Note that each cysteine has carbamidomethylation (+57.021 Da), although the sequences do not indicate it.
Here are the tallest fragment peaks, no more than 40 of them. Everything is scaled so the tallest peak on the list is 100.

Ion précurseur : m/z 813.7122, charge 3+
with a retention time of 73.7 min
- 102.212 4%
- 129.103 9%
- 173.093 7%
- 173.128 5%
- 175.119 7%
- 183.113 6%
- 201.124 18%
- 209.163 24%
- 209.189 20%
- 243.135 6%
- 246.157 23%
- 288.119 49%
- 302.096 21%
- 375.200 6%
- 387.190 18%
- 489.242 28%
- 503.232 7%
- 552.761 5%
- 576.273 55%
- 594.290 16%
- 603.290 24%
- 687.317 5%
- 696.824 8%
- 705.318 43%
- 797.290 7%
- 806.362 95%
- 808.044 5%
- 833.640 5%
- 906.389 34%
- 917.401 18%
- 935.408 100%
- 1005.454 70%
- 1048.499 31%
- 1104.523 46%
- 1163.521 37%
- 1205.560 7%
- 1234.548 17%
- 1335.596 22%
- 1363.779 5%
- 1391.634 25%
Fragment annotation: int TA (173.093) | int VT-CO (173.128) | y1 (175.119) | int VT-H2O (183.113) | int VT (201.124) | int IE (243.135) | y2 (246.157) | int TAD (288.119) | y3 (375.200) | int VTAD (387.190) | y4 (489.242) | b9²⁺ (503.232) | b10²⁺ (552.761) | y5 (576.273) | b11-H2O²⁺ (594.290) | b11²⁺ (603.290) | y6 (705.318) | y7 (806.362) | p-NH3³⁺ (808.044) | b8 (906.389) | y8-H2O (917.401) | y8 (935.408) | b9 (1005.454) | y9 (1048.499) | b10 (1104.523) | y10 (1163.521) | b11 (1205.560) | y11 (1234.548) | y12 (1335.596) | b13 (1391.634)
Suggested sequence: KVTDM(ox)AEDVVTADIETESNEAR [confident, 99%]
Modifications: oxidation on M5 | Chemical formula: C98H163N27O43S | Error: +1.2 ppm | Backbone bonds with an ion: 14 of 21 | Measured neutral mass: 2438.115 Da

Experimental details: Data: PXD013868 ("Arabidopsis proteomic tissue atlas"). This one is from Arabidopsis thaliana. Conditions of this sample: strain: Columbia-0; genotype: wild type. The digesting enzyme was trypsin. The peptide ions were fragmented by HCD; the mass spectrometer was Q Exactive HF.